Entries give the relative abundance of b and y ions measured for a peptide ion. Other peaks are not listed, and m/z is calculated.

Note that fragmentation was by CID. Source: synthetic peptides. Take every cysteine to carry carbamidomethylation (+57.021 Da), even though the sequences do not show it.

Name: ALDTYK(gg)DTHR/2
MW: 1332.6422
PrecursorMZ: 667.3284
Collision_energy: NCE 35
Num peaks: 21
300.155 6 b3+
312.178 13 y2+
385.699 5 y5++
401.203 8 b4+
413.226 27 y3+
461.219 4 b7++
467.230 12 y6++
511.743 1 b8++
517.754 86 y7++
528.253 48 y4+
564.266 8 b5+
575.268 100 y8++
631.810 11 y9++
770.390 63 y5+
806.404 14 b6+
921.431 11 b7+
933.454 30 y6+
1022.479 4 b8+
1034.501 12 y7+
1149.528 17 y8+
1159.538 16 b9+

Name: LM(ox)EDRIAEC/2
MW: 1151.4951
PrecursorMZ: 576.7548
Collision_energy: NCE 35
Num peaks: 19
179.048 29 y1+
261.127 14 b2+
308.091 25 y2+
379.128 25 y3+
382.174 7 y6++
390.169 9 b3+
446.695 3 y7++
487.734 15 b8++
492.212 5 y4+
505.196 11 b4+
520.213 13 y8++
648.313 8 y5+
661.297 13 b5+
763.340 16 y6+
774.381 39 b6+
845.419 95 b7+
892.383 65 y7+
974.461 100 b8+
1039.418 2 y8+

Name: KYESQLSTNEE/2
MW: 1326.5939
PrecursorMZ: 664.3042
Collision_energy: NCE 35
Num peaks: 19
277.103 5 y2+
292.166 2 b2+
391.146 11 y3+
421.208 14 b3+
492.194 19 y4+
508.240 7 b4+
526.256 3 b9++
579.226 58 y5+
590.778 74 b10++
636.299 23 b5+
692.310 23 y6+
749.383 100 b6+
820.368 5 y7+
836.415 38 b7+
907.400 18 y8+
937.463 23 b8+
1036.443 3 y9+
1051.505 21 b9+
1180.548 17 b10+

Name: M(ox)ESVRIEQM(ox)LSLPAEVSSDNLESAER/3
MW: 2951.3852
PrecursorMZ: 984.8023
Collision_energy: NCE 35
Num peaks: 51
304.162 1 y2+
375.199 2 y3+
462.231 11 y4+
463.186 3 b4+
495.240 1 b8++
568.757 7 b9++
591.273 9 y5+
603.784 4 y11++
619.287 2 b5+
625.299 9 b10++
668.815 13 b11++
704.357 3 y6+
725.357 3 b12++
732.371 2 b6+
752.350 44 y14++
773.884 3 b13++
808.892 11 y15++
818.400 8 y7+
852.408 7 y16++
861.413 7 b7+
873.924 6 b15++
908.950 4 y17++
923.458 17 b16++
933.427 21 y8+
966.974 100 b17++
989.472 2 b8+
1010.490 3 b18++
1020.459 20 y9+
1046.497 2 y19++
1068.003 4 b19++
1107.491 35 y10+
1125.025 3 b20++
1136.507 5 b9+
1167.560 1 y21++
1181.567 13 b21++
1206.560 11 y11+
1246.088 19 b22++
1249.592 4 b10+
1289.604 7 b23++
1295.145 3 y23++
1325.123 1 b24++
1335.602 4 y12+
1336.624 9 b11+
1338.661 5 y24++
1389.644 11 b25++
1403.182 3 y25++
1406.639 2 y13+
1449.708 35 b12+
1503.692 32 y14+
1616.776 1 y15+
1617.797 2 b14+

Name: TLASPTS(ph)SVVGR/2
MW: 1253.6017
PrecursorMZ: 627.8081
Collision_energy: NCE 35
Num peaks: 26
175.119 1 y1+
215.139 29 b2+
232.140 21 y2+
286.176 100 b3+
331.209 23 y3+
342.657 3 y6++
373.208 23 b4+
393.181 5 y7++
430.277 10 y4+
441.708 43 y8++
470.261 8 b5+
485.224 29 y9++
517.309 10 y5+
520.742 85 y10++
571.309 16 b6+
577.284 8 y11++
684.308 6 y6+
738.307 2 b7+
785.355 12 y7+
825.339 2 b8+
882.408 70 y8+
924.407 6 b9+
969.440 64 y9+
1023.476 11 b10+
1040.477 40 y10+
1080.497 3 b11+

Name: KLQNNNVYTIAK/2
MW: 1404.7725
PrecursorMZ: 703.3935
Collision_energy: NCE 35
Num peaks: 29
218.150 30 y2+
242.186 19 b2+
331.234 28 y3+
356.690 4 b6++
370.245 11 b3+
404.732 30 y7++
406.225 13 b7++
432.282 64 y4+
484.288 11 b4+
487.756 4 b8++
518.775 2 y9++
538.280 34 b9++
582.804 26 y10++
595.345 83 y5+
598.331 11 b5+
630.341 13 b11++
639.346 43 y11++
694.413 70 y6+
712.374 6 b6+
808.456 36 y7+
811.442 70 b7+
922.499 43 y8+
974.505 43 b8+
1036.542 100 y9+
1075.553 66 b9+
1164.601 72 y10+
1188.637 83 b10+
1259.674 68 b11+
1277.685 72 y11+

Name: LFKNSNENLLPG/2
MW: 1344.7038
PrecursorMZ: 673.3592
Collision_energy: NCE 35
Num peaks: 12
286.176 2 y3+
530.775 3 b9++
587.317 14 b10++
616.817 1 y11++
635.843 4 b11++
642.346 2 y6+
704.373 1 b6+
833.415 2 b7+
957.464 2 y9+
1060.542 7 b9+
1085.559 1 y10+
1173.626 100 b10+

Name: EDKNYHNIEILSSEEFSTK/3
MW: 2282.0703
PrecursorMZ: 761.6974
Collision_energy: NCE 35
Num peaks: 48
244.111 2 b4++
245.077 2 b2+
248.160 1 y2+
306.155 1 y5++
335.193 3 y3+
370.677 2 y6++
373.172 1 b3+
394.172 3 b6++
451.194 6 b7++
457.709 2 y8++
482.261 8 y4+
487.215 2 b4+
507.736 10 b8++
514.251 4 y9++
570.793 2 y10++
572.257 18 b9++
611.304 27 y5+
628.799 37 b10++
635.314 4 y11++
650.278 7 b5+
685.341 47 b11++
691.856 5 y12++
728.857 75 b12++
740.346 61 y6+
748.878 22 y13++
772.373 9 b13++
787.337 3 b6+
817.407 9 y14++
827.378 40 y7+
836.894 13 b14++
898.939 8 y15++
901.380 17 b7+
914.410 100 y8+
955.960 3 y16++
974.950 14 b16++
1014.464 9 b8+
1018.466 10 b17++
1020.008 8 y17++
1027.494 50 y9+
1068.990 7 b18++
1077.521 3 y18++
1140.578 23 y10+
1143.506 4 b9+
1256.591 2 b10+
1269.621 16 y11+
1369.675 1 b11+
1382.705 3 y12+
1496.748 1 y13+

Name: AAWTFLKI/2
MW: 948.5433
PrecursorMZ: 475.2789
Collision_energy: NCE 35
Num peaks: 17
143.081 5 b2+
260.197 28 y2+
260.678 6 y4++
311.202 3 y5++
329.161 18 b3+
373.281 23 y3+
404.242 66 y6++
409.732 100 b7++
430.208 45 b4+
439.760 11 y7++
520.349 26 y4+
577.277 18 b5+
621.397 40 y5+
690.361 83 b6+
807.476 53 y6+
818.456 97 b7+
878.513 2 y7+

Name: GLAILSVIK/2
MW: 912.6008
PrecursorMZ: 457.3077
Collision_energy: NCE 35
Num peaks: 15
147.113 4 y1+
171.113 25 b2+
242.150 27 b3+
260.197 5 y2+
355.234 32 b4+
359.265 5 y3+
372.255 15 y7++
446.297 37 y4+
468.318 20 b5+
555.350 4 b6+
559.381 71 y5+
654.419 3 b7+
672.465 44 y6+
743.503 100 y7+
767.503 14 b8+

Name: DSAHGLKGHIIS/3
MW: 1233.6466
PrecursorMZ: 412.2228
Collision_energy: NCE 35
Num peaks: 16
203.066 2 b2+
219.134 5 y2+
235.142 3 y4++
327.700 1 y6++
355.185 3 b7++
383.696 7 b8++
452.225 18 b9++
468.184 2 b5+
469.277 1 y4+
481.283 5 y9++
508.767 100 b10++
516.801 16 y10++
526.298 12 y5+
560.317 5 y11++
565.309 31 b11++
581.268 2 b6+

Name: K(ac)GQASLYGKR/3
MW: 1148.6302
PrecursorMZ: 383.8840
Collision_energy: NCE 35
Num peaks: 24
152.111 1 y2++
175.119 9 y1+
180.621 1 y3++
214.119 2 b4++
228.134 16 b2+
257.635 18 b5++
262.153 45 y4++
303.214 8 y2+
318.695 21 y5++
356.193 16 b3+
360.235 70 y3+
362.211 39 y6++
397.730 25 y7++
424.219 3 b8++
427.230 13 b4+
461.759 26 y8++
488.267 11 b9++
490.270 100 y9++
514.262 16 b5+
523.299 72 y4+
627.346 24 b6+
636.383 11 y5+
723.415 4 y6+
794.452 4 y7+

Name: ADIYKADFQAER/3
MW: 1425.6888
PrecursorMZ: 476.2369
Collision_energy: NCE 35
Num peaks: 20
187.071 8 b2+
252.132 1 y4++
300.155 6 b3+
304.162 3 y2+
325.666 3 y5++
375.199 18 y3+
418.698 1 y7++
462.727 4 b8++
463.219 3 b4+
482.746 7 y8++
503.257 5 y4+
526.756 10 b9++
562.275 2 b10++
564.278 68 y9++
591.314 1 b5+
620.820 100 y10++
650.326 1 y5+
678.333 12 y11++
777.378 2 b7+
924.446 2 b8+

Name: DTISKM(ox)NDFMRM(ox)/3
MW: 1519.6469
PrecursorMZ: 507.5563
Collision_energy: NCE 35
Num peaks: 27
166.053 26 y1+
217.082 21 b2+
227.101 2 y3++
300.635 9 y4++
322.154 7 y2+
330.166 9 b3+
346.668 1 b6++
358.149 3 y5++
403.689 4 b7++
415.170 23 y6++
417.198 6 b4+
453.195 48 y3+
461.203 32 b8++
488.688 45 y7++
534.737 16 b9++
545.293 2 b5+
552.735 16 y8++
596.251 95 y9++
600.263 37 y4+
652.793 100 y10++
678.308 25 b11++
692.328 2 b6+
703.317 6 y11++
715.290 5 y5+
806.371 1 b7+
829.333 8 y6+
921.398 3 b8+